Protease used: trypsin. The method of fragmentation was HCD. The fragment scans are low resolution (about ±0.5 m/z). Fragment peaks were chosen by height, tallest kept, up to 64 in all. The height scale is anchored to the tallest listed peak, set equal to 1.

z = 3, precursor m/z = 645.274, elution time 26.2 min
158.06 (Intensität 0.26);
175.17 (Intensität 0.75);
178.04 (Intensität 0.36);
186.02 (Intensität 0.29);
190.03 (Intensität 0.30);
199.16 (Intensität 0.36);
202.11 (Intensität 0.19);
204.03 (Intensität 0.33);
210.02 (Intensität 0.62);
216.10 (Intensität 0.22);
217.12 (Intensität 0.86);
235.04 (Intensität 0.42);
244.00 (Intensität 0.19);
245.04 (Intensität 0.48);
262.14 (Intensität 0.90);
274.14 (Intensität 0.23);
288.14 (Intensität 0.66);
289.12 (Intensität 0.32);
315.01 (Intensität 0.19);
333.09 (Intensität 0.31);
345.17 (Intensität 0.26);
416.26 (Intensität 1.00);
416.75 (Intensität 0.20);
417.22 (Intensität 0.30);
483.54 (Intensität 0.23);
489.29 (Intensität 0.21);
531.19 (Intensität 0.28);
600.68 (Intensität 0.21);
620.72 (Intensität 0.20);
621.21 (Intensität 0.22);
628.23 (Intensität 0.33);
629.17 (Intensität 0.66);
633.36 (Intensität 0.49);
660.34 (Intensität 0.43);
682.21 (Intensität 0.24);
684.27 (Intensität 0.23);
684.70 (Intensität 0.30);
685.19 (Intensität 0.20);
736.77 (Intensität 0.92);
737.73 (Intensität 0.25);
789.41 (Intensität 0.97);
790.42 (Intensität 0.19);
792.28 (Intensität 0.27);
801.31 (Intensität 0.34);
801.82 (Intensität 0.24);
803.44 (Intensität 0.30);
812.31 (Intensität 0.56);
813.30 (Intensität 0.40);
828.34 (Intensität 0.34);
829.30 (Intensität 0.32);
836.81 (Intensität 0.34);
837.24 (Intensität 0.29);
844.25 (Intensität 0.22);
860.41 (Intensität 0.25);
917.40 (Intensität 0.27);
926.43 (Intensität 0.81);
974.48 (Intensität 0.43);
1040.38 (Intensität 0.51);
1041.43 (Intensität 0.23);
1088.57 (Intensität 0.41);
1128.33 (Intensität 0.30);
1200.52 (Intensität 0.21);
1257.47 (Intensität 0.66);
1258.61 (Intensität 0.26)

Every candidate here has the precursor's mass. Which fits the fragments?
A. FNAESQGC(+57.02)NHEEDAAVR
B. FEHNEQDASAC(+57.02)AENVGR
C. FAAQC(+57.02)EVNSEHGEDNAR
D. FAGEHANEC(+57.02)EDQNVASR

A, which is FNAESQGC(+57.02)NHEEDAAVR.

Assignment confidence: 99%
Labelled peaks:
- y1, 175.17
- y2, 274.14
- y3, 345.17
- y4, 416.26
- y6, 660.34
- y7, 789.41
- y8, 926.43
- y9, 1040.38
- y10, 1200.52
- y10^2, 600.68
- y11, 1257.47
- y11^2, 629.17
- y13^2, 736.77
- y14^2, 801.31
- y15^2, 836.81
- b2, 262.14
- b3, 333.09
- y1-NH3, 158.06
- y12-H2O^2, 684.27
- y14-H2O^2, 792.28
- b5-H2O or y5, 531.19
- y11-NH3^2 or y11-H2O^2, 620.72
- y7 M+1, 790.42
- y9 M+1, 1041.43
- y11 M+1, 1258.61